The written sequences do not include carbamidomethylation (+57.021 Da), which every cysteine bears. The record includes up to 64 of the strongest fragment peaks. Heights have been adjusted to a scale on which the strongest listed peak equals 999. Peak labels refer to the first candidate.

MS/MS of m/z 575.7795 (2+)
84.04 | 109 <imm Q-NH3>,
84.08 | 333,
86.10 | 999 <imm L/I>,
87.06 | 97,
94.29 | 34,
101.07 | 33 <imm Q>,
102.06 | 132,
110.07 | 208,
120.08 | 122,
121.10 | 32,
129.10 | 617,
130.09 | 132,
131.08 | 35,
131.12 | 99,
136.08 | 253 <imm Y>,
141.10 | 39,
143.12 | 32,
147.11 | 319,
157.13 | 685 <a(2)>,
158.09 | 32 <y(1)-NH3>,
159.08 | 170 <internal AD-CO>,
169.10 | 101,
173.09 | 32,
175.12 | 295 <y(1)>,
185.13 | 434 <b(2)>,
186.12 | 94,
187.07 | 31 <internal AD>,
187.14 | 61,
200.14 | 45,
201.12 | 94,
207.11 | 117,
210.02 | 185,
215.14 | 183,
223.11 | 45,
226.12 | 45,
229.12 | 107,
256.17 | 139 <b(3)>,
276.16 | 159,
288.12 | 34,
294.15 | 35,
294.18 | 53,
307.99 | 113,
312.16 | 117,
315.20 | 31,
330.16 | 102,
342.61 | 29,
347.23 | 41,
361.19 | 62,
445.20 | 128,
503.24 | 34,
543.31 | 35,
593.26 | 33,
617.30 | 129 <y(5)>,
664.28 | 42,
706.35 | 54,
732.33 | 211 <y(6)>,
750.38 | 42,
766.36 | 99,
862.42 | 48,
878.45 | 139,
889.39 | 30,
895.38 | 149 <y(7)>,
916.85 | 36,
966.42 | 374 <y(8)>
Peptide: AIAYDQQADR
Confidence in the match: very high, 99%
Modified residues: none
Chemical formula: C48H75N15O18
Calculated mass: 1149.5415 Da
Precursor mass error: +2.6 ppm
Matched intensity: 46%
Backbone bonds with an ion: 5 of 9
Order taken from the database: A1-I2, Q6-D9

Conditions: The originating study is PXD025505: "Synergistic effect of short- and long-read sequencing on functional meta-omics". Experimental condition: organism: human gut metagenome; material: feces; clinical group: healthy; extract: protein fraction from sequential DNA/RNA/protein extraction, in-gel tryptic digest. Proteins were proteolysed with trypsin. Source instrument: Q Exactive HF.